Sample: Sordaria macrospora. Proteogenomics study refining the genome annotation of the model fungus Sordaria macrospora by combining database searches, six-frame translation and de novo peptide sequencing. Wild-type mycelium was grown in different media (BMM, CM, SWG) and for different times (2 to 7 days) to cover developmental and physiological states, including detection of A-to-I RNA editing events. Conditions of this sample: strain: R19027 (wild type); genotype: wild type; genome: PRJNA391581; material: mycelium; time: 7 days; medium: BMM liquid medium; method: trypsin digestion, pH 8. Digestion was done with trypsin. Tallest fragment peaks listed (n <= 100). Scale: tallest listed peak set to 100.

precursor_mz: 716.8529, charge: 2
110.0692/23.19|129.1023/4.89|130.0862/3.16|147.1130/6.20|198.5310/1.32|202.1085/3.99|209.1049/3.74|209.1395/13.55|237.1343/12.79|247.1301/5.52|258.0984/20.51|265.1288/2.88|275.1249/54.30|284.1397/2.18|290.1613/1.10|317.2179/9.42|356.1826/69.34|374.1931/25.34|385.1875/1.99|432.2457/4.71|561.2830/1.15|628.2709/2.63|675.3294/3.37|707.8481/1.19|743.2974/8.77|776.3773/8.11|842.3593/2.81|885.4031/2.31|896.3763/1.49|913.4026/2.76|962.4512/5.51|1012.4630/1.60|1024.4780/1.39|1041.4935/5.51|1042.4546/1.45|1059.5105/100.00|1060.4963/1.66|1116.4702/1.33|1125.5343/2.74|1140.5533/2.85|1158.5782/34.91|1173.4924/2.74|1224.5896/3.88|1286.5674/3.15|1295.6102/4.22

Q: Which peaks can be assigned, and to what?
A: [(147.11, "y1 +K"), (317.22, "y3 +GL"), (432.25, "y4 +D"), (561.28, "y5 +E"), (675.33, "y6 +N"), (776.38, "y7 +T"), (962.45, "y8 +W"), (1059.51, "y9 +P"), (1158.58, "y10 +V"), (275.12, "b2 +HH"), (374.19, "b3 +V"), (1173.49, "b10"), (129.10, "y1-18"), (130.09, "y1-17"), (1041.49, "y9-18"), (1140.55, "y10-18"), (356.18, "b3-18"), (247.13, "a2"), (707.85, "precursor-18^2"), (209.14, "internal-HV-28"), (237.13, "internal-HV"), (284.14, "internal-PW"), (385.19, "internal-PWT"), (628.27, "internal-PWTNE"), (743.30, "internal-PWTNED"), (110.07, "imm(H)")]

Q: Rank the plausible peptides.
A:
1. HHVPWTNEDGLK, very strong

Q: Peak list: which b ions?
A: b2, b3 and b10.

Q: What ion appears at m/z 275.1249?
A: The peak at m/z 275.1249 belongs to b2, i.e. the first 2 residues (HH), charge 1+.